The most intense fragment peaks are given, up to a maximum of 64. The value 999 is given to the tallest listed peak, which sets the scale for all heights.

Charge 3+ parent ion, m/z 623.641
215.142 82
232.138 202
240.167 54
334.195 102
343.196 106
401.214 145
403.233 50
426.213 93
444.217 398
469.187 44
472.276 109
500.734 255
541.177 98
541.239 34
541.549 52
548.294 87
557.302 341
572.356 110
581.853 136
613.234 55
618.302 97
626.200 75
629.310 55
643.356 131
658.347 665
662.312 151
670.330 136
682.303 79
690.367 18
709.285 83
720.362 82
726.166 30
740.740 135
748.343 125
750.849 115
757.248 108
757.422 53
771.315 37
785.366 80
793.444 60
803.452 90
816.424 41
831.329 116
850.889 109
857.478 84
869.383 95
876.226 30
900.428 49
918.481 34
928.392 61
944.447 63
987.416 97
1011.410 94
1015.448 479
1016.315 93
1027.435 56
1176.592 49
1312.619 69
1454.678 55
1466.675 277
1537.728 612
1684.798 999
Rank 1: AIFASGSPFDPVTLPDGR plus a sodium ion in place of a proton (+21.982 Da), site not determined, 0.90
Taxon: Mus musculus | Neutral mass: 1867.901 Da
Marked peaks:
ion	m/z
y2	232.138
y4	444.217
y5	557.302
y6	658.347
y7	757.422
y11(2+)	618.302
y14	1466.675
y15	1537.728
y16	1684.798
b4	403.233
b10	1015.448
b13	1312.619
y4-H2O	426.213

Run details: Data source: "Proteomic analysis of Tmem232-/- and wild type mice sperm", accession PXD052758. Sample: Mus musculus. Conditions of this sample: material: sperm from caudal epididymis; time: 8 weeks old; multiplexed genotypes: Tmem232 knockout and wild type. Proteins were digested with trypsin. The experiment used timsTOF Pro as its mass spectrometer. The software merged each recognised isotope cluster into one peak at charge 1.